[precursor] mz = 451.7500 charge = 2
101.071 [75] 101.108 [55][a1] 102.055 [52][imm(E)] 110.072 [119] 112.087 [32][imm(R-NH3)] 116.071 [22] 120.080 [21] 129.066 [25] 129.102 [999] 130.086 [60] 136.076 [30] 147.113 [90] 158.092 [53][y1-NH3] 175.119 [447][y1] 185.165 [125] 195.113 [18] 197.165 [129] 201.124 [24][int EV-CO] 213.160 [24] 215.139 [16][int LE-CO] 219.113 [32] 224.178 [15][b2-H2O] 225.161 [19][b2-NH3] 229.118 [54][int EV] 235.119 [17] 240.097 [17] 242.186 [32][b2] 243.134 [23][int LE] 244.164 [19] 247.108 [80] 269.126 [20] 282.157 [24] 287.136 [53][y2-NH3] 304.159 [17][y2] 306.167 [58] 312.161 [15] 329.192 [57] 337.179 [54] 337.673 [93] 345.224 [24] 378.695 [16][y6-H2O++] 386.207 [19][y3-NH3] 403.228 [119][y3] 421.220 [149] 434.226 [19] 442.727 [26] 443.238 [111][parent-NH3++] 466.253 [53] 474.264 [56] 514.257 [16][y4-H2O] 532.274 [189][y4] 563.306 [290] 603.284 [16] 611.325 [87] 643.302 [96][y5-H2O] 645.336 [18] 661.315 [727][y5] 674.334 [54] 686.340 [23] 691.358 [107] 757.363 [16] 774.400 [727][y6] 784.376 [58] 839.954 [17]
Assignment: KLEEVER (99%)
Elemental formula: C38H67N11O14 | Precursor error: -1.6 ppm | Cleavages seen: 6 of 6 | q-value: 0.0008 | Measured neutral mass: 901.485 Da | Residues whose order the peaks leave open: none

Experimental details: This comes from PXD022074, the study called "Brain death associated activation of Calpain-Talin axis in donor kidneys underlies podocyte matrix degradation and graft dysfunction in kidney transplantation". The analysed material came from Homo sapiens. Experimental condition: run type: fraction series; material: kidney cortex biopsy, pooled; fraction: gel slice 06. Proteins were subjected to digestion with trypsin. The instrument in this experiment was Q Exactive HF.